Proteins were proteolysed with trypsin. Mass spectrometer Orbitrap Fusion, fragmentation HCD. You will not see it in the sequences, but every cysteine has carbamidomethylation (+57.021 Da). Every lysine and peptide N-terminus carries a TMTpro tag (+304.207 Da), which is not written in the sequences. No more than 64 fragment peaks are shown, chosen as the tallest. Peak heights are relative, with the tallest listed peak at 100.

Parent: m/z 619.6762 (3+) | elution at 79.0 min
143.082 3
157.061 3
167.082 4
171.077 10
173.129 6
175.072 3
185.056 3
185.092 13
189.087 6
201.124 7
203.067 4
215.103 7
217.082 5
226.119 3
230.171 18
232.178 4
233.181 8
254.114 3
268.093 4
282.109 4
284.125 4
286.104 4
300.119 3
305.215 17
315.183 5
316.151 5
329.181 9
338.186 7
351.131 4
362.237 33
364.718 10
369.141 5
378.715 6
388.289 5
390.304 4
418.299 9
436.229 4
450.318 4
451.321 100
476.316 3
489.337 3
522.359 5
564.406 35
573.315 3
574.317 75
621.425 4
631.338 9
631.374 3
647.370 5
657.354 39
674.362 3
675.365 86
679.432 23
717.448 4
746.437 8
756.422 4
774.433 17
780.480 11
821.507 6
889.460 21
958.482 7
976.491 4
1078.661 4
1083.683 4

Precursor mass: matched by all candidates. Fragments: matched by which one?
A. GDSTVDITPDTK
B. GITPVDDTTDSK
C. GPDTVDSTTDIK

GPDTVDSTTDIK, choice C. Tally of matched b and y ions: 3 for A, 2 for B and 10 for C.

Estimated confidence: 0.99
Assigned peaks:
  171.077 int(ST-H2O)
  173.129 int(TV-CO)
  175.072 int(DS-CO)
  185.056 int(DS-H2O)
  189.087 int(ST)
  201.124 int(TV)
  203.067 int(DS)
  215.103 int(VD)
  217.082 int(DT)
  305.215 cleaved tag
  316.151 int(DTV)
  362.237 b1
  451.321 y1
  564.406 y2
  574.317 b3
  647.370 a4
  657.354 b4-H2O
  675.365 b4
  679.432 y3
  746.437 a5
  756.422 b5-H2O
  774.433 b5
  780.480 y4
  889.460 b6
  958.482 b7-H2O
  976.491 b7